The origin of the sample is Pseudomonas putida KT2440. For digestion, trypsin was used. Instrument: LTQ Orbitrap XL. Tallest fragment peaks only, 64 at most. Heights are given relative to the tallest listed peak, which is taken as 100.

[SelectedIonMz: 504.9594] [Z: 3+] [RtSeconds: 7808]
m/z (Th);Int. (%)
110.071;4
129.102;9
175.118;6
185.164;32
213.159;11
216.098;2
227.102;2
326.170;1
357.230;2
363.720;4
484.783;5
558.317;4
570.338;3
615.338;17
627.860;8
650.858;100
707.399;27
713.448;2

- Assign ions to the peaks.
  175.12 → y1
570.34 → y5
363.72 → y6(2+)
484.78 → y8(2+)
558.32 → y9(2+)
615.34 → y10(2+)
650.86 → y11(2+)
707.40 → y12(2+)
213.16 → b2
185.16 → a2

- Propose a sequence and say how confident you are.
  1) VLANFLERPAVQR - 99%

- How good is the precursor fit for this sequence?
  Error -0.6 ppm vs. calculated m/z 504.9597.

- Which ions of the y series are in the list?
  y1, y5, y6, y8, y9, y10, y11 and y12.

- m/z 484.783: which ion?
  You are looking at y8(2+) at m/z 484.783, which corresponds to the last 8 residues (LERPAVQR), charge 2+.

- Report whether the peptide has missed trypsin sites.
  None present.